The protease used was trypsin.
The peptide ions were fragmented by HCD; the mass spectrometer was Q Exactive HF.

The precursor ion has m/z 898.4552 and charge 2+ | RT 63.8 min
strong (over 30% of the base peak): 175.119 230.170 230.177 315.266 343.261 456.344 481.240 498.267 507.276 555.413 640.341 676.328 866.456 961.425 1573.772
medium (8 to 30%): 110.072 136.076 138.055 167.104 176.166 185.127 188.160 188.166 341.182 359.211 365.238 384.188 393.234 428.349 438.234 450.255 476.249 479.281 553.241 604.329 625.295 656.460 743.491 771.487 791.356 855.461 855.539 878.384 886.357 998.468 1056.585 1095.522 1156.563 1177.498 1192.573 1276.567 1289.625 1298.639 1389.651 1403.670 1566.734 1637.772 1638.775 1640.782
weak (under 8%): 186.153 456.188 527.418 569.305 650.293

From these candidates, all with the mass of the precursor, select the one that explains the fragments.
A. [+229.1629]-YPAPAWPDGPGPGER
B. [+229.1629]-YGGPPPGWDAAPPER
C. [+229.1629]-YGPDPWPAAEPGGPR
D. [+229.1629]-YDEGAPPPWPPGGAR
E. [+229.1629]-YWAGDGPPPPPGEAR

Option: B; peptide: [+229.1629]-YGGPPPGWDAAPPER. Matches among the b and y ions: 3 for A, 16 for B, 5 for C, 3 for D and 3 for E.

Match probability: 99%
Explained peaks:
mz,ion
136.076,Y immonium
175.119,y1
230.170,whole tag
365.238,a1
384.188,y3-NH3
393.234,b1
450.255,b2
456.188,internal PGWD
479.281,a3
481.240,y4-NH3
498.267,y4
507.276,b3
553.241,internal PPGWD
569.305,y5
604.329,b4
640.341,y6
650.293,internal PPPGWD
855.461,b7
998.468,y9
1095.522,y10
1156.563,b9
1192.573,y11
1289.625,y12
1298.639,b11
1403.670,y14